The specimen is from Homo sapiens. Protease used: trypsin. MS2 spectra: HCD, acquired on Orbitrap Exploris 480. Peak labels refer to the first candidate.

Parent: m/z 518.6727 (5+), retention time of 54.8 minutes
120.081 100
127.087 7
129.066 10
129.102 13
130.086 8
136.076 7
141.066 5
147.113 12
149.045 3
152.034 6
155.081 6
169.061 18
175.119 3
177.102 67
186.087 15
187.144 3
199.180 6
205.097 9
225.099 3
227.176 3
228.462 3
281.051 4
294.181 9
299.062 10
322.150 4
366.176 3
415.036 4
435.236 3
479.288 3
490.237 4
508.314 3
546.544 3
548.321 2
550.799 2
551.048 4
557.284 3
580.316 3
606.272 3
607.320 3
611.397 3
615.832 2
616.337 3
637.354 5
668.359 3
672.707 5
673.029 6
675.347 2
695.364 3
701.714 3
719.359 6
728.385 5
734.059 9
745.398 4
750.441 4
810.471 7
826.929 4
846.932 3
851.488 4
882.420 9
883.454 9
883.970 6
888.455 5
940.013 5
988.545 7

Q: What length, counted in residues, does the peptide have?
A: It contains 22 residues.

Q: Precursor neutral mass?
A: Using (m/z − 1.00728) × 5, the mass is 2588.327 Da.

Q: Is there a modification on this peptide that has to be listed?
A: No, none to report.

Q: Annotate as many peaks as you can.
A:
147.113 → y1 +K
294.181 → y2 +F
508.314 → y4 +TL
637.354 → y5 +E
750.441 → y6 +L
851.488 → y7 +T
988.545 → y8 +H
745.398 → y12^2+
826.929 → y13^2+ +Y
940.013 → y15^2+ +LL
672.707 → y16^3+ +H
701.714 → y17^3+ +S
734.059 → y18^3+ +P
205.097 → b2 +GF
129.102 → y1-18
130.086 → y1-17
668.359 → y11-17^2+
177.102 → a2
186.087 → int GQ
199.180 → int LL-28
225.099 → int SH
227.176 → int LL
322.150 → int PSH
435.236 → int PSHL
548.321 → int PSHLL
120.081 → imm F
136.076 → imm Y

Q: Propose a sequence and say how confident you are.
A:
1. GFGQPSHLLYHQHVHTLETLFK, 99%